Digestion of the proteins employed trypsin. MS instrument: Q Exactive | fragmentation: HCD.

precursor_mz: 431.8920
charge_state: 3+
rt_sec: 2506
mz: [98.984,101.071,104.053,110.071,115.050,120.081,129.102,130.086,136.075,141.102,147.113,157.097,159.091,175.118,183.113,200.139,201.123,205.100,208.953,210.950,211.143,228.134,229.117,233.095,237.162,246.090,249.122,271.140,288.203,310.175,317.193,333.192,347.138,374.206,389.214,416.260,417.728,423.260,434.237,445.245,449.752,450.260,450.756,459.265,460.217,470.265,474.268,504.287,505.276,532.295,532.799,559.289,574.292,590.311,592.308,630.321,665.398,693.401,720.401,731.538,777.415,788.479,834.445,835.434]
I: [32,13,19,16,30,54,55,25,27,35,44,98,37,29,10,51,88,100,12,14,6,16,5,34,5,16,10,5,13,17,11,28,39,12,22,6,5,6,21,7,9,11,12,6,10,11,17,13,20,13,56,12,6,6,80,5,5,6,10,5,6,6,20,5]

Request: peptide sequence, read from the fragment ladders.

For the precursor at m/z 431.8920 in charge state 3+, the neutral mass is 1292.654 Da.

y series, reading in from the C-terminus, initial value water plus a proton (19.018):
y1 147.113: +128.095 = K
y2 333.192: +186.079 = W
y3 434.237: +101.045 = T
y4 505.276: +71.039 = A
y5 592.308: +87.032 = S
y ion 834.445: +242.137 = a gap that could be E + L/I, or K + N
From the final y ion to the full peptide (MH+): 459.22 = an unresolved gap

b series (read from the N-terminus; start 1.007, a proton):
b2 233.095: +232.088 = a gap that could be M + T
b3 347.138: +114.043 = N
b4 460.217: +113.079 = L/I

From these steps alone: {232.088}NL{242.137}SATWK. L stands for leucine or isoleucine, which have the same mass.

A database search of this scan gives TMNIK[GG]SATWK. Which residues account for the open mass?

- TM: calculated 232.088, observed 232.088
- K[GG]: calculated 242.138, observed 242.137
Peptide mass: 1292.655 Da (calculated).

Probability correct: 0.99
Annotated peaks:
ion	m/z
immonium M	104.05
y1-H2O	129.10
y1-NH3	130.09
y1	147.11
immonium W	159.09
a2	205.10
b2	233.10
y2	333.19
b3	347.14
y6(2+)	417.73
y3	434.24
b4	460.22
y7(2+)	474.27
y4	505.28
y5	592.31
y6	834.45